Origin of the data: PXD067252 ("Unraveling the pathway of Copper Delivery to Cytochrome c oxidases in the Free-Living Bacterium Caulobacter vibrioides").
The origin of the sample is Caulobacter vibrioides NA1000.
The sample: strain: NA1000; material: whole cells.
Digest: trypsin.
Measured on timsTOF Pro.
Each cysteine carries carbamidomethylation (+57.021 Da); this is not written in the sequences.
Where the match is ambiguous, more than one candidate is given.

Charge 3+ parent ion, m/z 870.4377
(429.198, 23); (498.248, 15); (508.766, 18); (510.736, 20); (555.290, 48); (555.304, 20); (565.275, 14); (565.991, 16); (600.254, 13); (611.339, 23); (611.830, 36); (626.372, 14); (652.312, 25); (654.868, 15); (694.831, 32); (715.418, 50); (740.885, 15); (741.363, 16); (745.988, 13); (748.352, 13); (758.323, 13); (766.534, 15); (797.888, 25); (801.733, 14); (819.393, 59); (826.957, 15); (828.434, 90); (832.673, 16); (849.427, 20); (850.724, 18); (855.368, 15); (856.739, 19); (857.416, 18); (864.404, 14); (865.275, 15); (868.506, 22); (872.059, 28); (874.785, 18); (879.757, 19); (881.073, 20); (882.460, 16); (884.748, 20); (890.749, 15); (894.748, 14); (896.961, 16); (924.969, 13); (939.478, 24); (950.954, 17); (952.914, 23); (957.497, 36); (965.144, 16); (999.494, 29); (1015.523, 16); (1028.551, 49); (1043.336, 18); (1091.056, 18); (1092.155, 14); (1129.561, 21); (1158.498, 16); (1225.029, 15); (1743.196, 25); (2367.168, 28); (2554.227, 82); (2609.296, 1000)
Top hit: IEADGKFPHLLSN[Deamidated]GNPVASGSLDGGR (low)
Measured neutral mass: 2608.291 Da
Fragment ions:
748.352 y8
819.393 y9
1015.523 y11
1129.561 y12
565.275 y12 2+
694.831 y15 2+
924.969 y19 2+
1091.056 y22 2+
2367.168 y24
429.198 b4
498.248 b9 2+
611.339 b11 2+
740.885 b14 2+
797.888 b15 2+
2609.296 parent